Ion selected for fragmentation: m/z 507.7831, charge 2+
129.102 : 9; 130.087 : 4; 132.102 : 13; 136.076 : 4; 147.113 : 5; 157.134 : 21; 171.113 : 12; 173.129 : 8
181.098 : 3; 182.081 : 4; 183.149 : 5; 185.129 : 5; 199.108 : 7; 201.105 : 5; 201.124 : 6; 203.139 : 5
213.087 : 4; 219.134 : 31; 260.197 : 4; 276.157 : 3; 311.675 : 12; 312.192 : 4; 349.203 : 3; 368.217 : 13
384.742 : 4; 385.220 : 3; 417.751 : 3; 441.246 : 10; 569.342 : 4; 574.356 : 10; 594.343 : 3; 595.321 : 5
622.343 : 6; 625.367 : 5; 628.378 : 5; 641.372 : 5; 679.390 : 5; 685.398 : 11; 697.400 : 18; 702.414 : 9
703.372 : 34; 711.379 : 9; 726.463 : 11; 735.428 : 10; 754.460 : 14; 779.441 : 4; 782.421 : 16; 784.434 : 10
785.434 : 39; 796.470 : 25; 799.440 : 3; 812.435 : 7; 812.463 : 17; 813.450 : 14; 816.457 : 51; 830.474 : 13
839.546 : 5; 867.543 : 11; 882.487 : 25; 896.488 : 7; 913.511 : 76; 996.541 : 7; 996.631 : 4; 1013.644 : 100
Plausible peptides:
1. TPLSREQAL, very high
Mass error: +1.1 ppm; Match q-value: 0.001; Species: Homo sapiens; Measured neutral mass: 1013.552 Da; Stretches of unproven order: S4-Q7
Peak labels: y1 132.102, y2 203.139, y6 703.372, y7 816.457, y8 913.511, b2 199.108, b3 312.192, y7-NH3 799.440, y8-NH3 896.488, b2-H2O 181.098, a2 171.113, int(PLSREQ) 711.379
Further peaks fit a co-eluting peptide: ALQQKQVSL, charge 2, m/z 507.80; its peaks: b2 185.129, y2 219.134, b4 441.246, b5 569.342, y5 574.356, b6 697.400, y6 702.414, b7 796.470, y7 830.474

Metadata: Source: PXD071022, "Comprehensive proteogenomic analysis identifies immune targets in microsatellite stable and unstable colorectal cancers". Sampled organism(s): Homo sapiens. Conditions of this sample: material: primary tumor tissue (colon); clinical group: colorectal adenocarcinoma; extract: HLA class I peptides (W6/32 immunoprecipitation). There was no protease digestion in this experiment. The instrument was Orbitrap Ascend.